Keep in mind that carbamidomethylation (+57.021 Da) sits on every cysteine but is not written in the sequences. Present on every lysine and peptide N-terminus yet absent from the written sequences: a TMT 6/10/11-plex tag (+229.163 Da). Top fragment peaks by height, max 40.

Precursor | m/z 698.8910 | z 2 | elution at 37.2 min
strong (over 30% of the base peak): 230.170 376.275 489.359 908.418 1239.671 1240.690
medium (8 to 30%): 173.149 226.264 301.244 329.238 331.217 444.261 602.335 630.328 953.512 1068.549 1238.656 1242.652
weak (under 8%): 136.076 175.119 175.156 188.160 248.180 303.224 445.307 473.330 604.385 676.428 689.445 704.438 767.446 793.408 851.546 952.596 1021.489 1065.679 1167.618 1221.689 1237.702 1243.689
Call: VDGEYDLK, near certain
Formula: C57[13C]8H103N11[15N]2O20
Theoretical neutral mass: 1395.7651 Da
Mass error: +1.6 ppm
Cleavages seen: 6 of 7
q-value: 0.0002
Protein match: Vacuolar protein sorting-associated protein 33B (VPS33B, Q9H267)
Position in protein: 497-504
Fragment assignments: y1 376.28, y2 489.36, y3 604.39, y4 767.45, y6 953.51, b1 329.24, b2 444.26, b4 630.33, b6 908.42, a1 301.24, a4 602.34, imm Y 136.08, intact tag 230.17

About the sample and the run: The sample originates from Homo sapiens. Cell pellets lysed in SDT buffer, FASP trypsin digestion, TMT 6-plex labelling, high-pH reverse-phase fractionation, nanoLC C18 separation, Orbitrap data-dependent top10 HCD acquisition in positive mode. Experimental condition: strain: SaOS-2; material: osteosarcoma cells; tmt mix: MST4 overexpression and empty vector control, three replicates each. Digested with trypsin. The instrument was Orbitrap Fusion, and the fragmentation method was HCD.